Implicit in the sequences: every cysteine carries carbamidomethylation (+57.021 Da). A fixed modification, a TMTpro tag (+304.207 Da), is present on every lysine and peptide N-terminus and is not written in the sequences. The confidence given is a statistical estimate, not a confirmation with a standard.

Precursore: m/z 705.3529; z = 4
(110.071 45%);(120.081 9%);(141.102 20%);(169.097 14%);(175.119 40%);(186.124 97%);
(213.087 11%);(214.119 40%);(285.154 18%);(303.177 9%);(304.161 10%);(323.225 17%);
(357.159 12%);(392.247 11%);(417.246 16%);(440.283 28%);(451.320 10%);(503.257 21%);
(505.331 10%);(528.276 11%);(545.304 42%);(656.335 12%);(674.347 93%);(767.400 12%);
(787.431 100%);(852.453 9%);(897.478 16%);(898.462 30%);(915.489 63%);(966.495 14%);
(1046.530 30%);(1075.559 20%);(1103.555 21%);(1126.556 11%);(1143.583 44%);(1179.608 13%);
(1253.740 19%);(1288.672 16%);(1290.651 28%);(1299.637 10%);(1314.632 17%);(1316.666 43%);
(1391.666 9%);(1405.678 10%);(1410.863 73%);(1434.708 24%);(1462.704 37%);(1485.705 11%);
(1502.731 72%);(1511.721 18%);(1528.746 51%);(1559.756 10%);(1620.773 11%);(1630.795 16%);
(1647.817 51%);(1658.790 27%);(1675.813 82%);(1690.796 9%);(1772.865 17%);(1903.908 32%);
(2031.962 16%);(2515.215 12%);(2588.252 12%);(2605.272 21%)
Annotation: 787.431 (y6) | 674.347 (y5) | 1675.813 (b12) | 1502.731 (y12) | 915.489 (y7) | 1528.746 (b11) | 1647.817 (a12) | 110.071 (immonium H) | 1143.583 (y9) | 1316.666 (b9) | 545.304 (y4) | 175.119 (y1) | 1903.908 (b14) | 898.462 (y7-NH3) | 1046.530 (y8) | 1290.651 (y10) | 1658.790 (b12-NH3) | 1511.721 (b11-NH3) | 1772.865 (b13) | 2031.962 (b15) | 897.478 (y7-H2O) | 1288.672 (a9) | 417.246 (y3) | 1179.608 (b8) | 656.335 (y5-H2O) | 2515.215 (b19) | 357.159 (PMQ internal) | 1485.705 (y12-NH3) | 1126.556 (y9-NH3) | 528.276 (y4-NH3) | 213.087 (PD internal) | 304.161 (y2) | 1405.678 (y11) | 1299.637 (b9-NH3) | 120.081 (immonium F)
Plausible peptides:
#1 NVAQYNANHPDFPMQIEQLER (confidence 0.99)
Modified residues: only the fixed ones
Elemental formula: C117[13C]7H189N33[15N]2O38S
Theoretical neutral mass: 2817.3829 Da
Precursor error: -0.1 ppm
Cleavages seen: 13 of 20
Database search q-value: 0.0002
Neutral mass: 2817.382 Da

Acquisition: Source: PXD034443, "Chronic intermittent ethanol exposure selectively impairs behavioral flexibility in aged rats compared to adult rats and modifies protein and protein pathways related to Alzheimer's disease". This one is from Rattus norvegicus. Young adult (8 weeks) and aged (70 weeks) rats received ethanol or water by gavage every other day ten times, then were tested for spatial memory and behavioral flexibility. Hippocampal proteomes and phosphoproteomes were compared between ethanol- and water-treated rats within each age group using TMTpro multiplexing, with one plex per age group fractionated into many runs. Protease: trypsin. These spectra were measured on Q Exactive HF.